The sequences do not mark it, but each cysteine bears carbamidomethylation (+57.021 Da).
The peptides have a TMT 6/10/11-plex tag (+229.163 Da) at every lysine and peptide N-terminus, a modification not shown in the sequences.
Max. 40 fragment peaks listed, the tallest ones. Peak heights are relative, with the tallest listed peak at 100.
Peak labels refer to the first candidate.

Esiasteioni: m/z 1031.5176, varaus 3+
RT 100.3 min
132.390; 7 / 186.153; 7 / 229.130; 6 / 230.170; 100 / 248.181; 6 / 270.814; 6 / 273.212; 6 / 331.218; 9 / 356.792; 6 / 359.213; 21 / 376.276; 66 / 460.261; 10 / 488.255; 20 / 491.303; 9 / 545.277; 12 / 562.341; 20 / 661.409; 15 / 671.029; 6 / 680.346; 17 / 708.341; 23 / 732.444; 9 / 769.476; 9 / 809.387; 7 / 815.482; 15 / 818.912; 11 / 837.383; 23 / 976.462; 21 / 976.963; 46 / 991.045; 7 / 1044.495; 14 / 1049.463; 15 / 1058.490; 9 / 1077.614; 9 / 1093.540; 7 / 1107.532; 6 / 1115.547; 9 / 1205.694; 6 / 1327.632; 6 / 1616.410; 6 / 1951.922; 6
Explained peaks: tag ion at 230.17, a1 at 331.22, b1 at 359.21, y1 at 376.28, a2 at 460.26, b2 at 488.26, y2 at 491.30, b3 at 545.28, y3 at 562.34, y4 at 661.41, a4 at 680.35, b4 at 708.34, y5 at 732.44, a5 at 809.39, y6-CH4SO at 815.48, b10^2 at 818.91, b5 at 837.38, b13^2 at 976.46, b13^2 13C at 976.96, b7 at 1049.46, y8-CH4SO at 1077.61, b15^2 at 1107.53, b13 at 1951.92
Peptide candidates:
1. EEGYEPDKTEAEDYVM[Oxidation]AVADK | confident, 99%
Molecular formula: C126[13C]12H213N26[15N]3O48S
Error: +5.1 ppm
Share of listed intensity explained: 80%
Cleavages seen: 14 of 20
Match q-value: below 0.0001
Protein match: Microtubule-associated protein 1B (Map1b, P14873)
Precursor neutral mass: 3091.531 Da
Residues whose order the peaks leave open: P6-D7, K8-E10, A11-D13, Y14-V15

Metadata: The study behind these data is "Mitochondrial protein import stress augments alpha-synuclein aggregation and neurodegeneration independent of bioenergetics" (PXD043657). The sample derives from Mus musculus. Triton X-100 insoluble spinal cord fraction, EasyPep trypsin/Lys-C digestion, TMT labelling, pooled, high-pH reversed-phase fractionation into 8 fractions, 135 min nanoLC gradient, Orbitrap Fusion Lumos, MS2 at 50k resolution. Conditions of this sample: material: spinal cord, Triton X-100 insoluble fraction; extract: 0.5% Triton X-100 insoluble fraction. Digestion of the proteins employed trypsin. These spectra were measured on Orbitrap Fusion Lumos.